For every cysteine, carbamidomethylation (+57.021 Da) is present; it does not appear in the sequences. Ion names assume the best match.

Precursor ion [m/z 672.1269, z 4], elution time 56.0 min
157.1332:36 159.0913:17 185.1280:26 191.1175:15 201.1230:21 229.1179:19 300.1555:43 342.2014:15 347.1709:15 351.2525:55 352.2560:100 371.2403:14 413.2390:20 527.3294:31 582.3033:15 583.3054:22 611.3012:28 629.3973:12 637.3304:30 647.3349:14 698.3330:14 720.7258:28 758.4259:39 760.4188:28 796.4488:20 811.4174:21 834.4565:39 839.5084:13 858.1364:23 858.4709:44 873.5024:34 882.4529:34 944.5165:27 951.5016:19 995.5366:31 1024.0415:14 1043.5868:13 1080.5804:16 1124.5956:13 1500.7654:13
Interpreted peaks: y5 647.3349; y6 +L 760.4188; y7 +I 873.5024; y17 2+ 1024.0415; y18 2+ +L 1080.5804; y18 3+ 720.7258; y19 3+ +L 758.4259; y21 3+ +DL 834.4565; y22 3+ +A 858.1364; b2 +LA 185.1280; b3 +D 300.1555; b4 +L 413.2390; y3-H2O 371.2403; y16-NH3 2+ 951.5016; a2 157.1332; int. DLL 342.2014; y22 3+ isotope 858.4709
Top hit: LADLLLQEERVDAAFKILEENKK, good, 90%
Calculated mass: 2684.4749 Da
Mass error: +1.3 ppm
Protein match: Leucine-rich PPR motif-containing protein, mitochondrial (bsf, Q9VJ86)
Taxon: Drosophila melanogaster
Order not fixed by the main ion series: Q7-K16, E19-K23

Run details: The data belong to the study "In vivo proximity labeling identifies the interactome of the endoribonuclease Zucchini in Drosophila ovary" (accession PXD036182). Organism: Drosophila melanogaster. Ovaries lysed in SDS, acetone precipitated, urea denatured, reduced, alkylated, trypsin digested; biotinylated peptides enriched on streptavidin beads and eluted with acetonitrile/TFA; label-free LC-MS/MS on Orbitrap Eclipse. Enzyme used for proteolysis: trypsin. Fragmentation by HCD; spectra measured on Orbitrap Eclipse.